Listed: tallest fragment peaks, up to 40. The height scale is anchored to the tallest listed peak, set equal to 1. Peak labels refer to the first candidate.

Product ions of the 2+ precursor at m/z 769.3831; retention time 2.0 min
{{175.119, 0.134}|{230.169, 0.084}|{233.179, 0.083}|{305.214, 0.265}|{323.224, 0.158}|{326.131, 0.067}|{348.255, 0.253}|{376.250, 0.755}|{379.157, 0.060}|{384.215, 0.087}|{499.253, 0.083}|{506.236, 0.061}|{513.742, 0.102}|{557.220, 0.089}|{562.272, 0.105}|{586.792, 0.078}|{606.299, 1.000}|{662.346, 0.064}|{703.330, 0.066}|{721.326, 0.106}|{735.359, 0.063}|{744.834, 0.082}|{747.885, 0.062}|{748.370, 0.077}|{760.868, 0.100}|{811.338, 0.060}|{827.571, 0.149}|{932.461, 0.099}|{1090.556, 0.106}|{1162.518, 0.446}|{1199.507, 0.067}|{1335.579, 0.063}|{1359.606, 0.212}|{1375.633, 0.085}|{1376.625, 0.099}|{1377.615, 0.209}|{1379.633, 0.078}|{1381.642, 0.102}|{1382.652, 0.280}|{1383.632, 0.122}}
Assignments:
y1	175.119
y5	606.299
y6	721.326
y10	1162.518
b1	376.250
b6	932.461
a1	348.255
parent-NH3 2+	760.868
internal PNTED	557.220
intact tag	305.214
Best candidate: [+304.2071]-APNTEDTGLC[+57.0215]R
Certainty: 90%
Competing matches: none
Modifications: a TMTpro tag on the N-terminus and carbamidomethylation on C10 | Error: -0.7 ppm | Matched intensity: 52% | Source protein: AP-5 complex subunit sigma-1 (AP5S1, Q9NUS5) | Location: 12-22 | Species: Homo sapiens | Neutral mass: 1536.752 Da

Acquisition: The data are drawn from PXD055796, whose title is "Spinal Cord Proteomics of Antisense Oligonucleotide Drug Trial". Species sampled: Homo sapiens. Conditions of this sample: run type: fraction series; material: spinal cord tissue; extract: high-pH reversed-phase peptide fraction; fraction: 43. Protease: trypsin. Instrument: Orbitrap Astral, HCD.